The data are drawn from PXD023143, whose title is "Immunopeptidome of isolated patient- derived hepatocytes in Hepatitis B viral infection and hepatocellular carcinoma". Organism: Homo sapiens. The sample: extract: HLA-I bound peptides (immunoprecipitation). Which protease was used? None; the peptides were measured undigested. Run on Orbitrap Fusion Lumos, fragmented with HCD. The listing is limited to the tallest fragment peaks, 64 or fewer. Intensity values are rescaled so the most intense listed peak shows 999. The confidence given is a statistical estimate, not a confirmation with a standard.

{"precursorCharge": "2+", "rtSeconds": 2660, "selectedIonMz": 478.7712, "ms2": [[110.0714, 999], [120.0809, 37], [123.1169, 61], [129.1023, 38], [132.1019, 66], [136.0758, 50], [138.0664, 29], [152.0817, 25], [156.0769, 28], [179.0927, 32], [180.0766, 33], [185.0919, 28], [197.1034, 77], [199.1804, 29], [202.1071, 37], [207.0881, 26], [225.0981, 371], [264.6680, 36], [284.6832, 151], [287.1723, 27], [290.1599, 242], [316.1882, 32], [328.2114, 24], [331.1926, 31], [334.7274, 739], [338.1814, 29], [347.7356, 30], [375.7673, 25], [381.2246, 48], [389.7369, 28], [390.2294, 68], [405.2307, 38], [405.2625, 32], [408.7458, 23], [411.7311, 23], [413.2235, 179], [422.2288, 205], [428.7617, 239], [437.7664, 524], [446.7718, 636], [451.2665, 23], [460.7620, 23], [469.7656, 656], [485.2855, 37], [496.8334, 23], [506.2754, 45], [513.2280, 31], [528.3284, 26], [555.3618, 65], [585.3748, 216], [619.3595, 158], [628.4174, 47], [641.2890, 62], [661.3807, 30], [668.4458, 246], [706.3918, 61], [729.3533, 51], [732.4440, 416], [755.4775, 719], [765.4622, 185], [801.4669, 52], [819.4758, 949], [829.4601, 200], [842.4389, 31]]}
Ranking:
* HSLIRAM[Oxidation]L - 0.99
Molecular formula: C41H73N13O11S
Calculated mass: 955.5273 Da
Precursor mass error: +0.5 ppm
Intensity explained: 59%
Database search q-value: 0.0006
Source protein: Cyclin-G-associated kinase (GAK, O14976)
Taxon: Homo sapiens
Order taken from the database: R5-M7
Labelled peaks: y1 (132.1019); y4 (506.2754); y5 (619.3595); y6 (732.4440); y7 (819.4758); b2 (225.0981); b3 (338.1814); b4 (451.2665); b7++ (413.2235); y5-CH4SO (555.3618); y6-CH4SO (668.4458); y7-CH4SO (755.4775); y7-H2O (801.4669); b2-H2O (207.0881); b6-NH3 (661.3807); b6-NH3++ (331.1926); a2 (197.1034); parent-CH4SO++ (446.7718); parent-H2O++ (469.7656); imm. H (110.0714)